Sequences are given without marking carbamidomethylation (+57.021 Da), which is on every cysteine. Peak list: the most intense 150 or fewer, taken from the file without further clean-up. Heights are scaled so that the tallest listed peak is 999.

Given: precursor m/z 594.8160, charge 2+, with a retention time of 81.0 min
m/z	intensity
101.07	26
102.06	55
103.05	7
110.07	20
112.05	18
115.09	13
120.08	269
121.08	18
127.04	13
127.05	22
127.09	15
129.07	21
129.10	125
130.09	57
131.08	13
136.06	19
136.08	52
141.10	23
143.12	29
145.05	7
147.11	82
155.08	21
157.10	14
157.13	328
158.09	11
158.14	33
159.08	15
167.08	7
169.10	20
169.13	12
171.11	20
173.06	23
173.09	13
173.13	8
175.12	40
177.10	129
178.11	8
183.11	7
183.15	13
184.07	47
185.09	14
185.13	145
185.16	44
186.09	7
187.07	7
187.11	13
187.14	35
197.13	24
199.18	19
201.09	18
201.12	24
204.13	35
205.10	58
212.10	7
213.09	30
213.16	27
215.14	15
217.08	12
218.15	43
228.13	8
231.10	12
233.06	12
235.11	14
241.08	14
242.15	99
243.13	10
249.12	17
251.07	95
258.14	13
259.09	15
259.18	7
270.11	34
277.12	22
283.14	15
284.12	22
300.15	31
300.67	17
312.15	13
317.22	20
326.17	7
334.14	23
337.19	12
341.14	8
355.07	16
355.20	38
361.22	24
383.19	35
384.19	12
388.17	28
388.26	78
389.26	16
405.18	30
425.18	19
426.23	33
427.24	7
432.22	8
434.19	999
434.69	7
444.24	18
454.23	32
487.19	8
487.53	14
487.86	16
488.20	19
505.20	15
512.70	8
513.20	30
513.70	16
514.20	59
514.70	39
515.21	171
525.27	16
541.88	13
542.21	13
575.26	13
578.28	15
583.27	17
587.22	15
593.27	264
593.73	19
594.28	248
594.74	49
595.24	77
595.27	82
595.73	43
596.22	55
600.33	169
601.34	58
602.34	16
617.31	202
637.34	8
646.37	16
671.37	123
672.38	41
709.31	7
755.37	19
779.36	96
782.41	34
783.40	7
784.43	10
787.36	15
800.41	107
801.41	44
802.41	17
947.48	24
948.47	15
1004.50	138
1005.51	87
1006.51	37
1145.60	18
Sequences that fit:
1. ALGFEAPDGLAK (prob. 0.99)
Modified residues: none
Calculated monoisotopic mass: 1187.6186 Da
Error: -1.0 ppm
Source protein: Glutaredoxin-dependent peroxiredoxin (D9Q98_004694, A0A9D4TQE6)
Location: 112-123
Organism: Chlorella vulgaris
Precursor neutral mass: 1187.617 Da
Order not shown by the fragments: A1-L2, P7-D8, G9-L10
Fragment assignments: 102.06 (immonium E); 120.08 (immonium F); 121.08 (immonium F 13C); 129.10 (y1-H2O); 130.09 (y1-NH3); 147.11 (y1); 157.13 (a2); 158.14 (a2 13C); 185.13 (b2); 201.12 (y2-NH3); 218.15 (y2); 242.15 (b3); 270.11 (internal PDG); 284.12 (internal APD); 300.67 (y6^2); 334.14 (internal GFE); 341.14 (internal APDG); 383.19 (internal PDGL); 388.26 (y4); 389.26 (y4 13C); 405.18 (internal GFEA); 454.23 (internal PDGLA); 600.33 (y6); 601.34 (y6 13C); 602.34 (y6 13C2); 671.37 (y7); 672.38 (y7 13C); 782.41 (y8-H2O); 800.41 (y8); 801.41 (y8 13C); 947.48 (y9); 948.47 (y9 13C); 1004.50 (y10); 1005.51 (y10 13C); 1006.51 (y10 13C2)

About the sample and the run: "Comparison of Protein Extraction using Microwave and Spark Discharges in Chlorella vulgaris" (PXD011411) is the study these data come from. The sample derives from Chlorella vulgaris. Pellets bead-homogenised in TRIS/NaCl/TCEP buffer with CHAPS rinse; acetone precipitation, TCEP reduction, iodoacetamide alkylation, trypsin digestion, C18 stage-tip desalting; nano-LC reversed-phase C18 245 min gradient on Q Exactive, DDA Top10 HCD, label-free. Conditions of this sample: material: whole cells; treatment: spark discharge; extract: pellet; time: directly processed. Proteins were subjected to digestion with trypsin. The peptide ions were fragmented by HCD; the mass spectrometer was Q Exactive.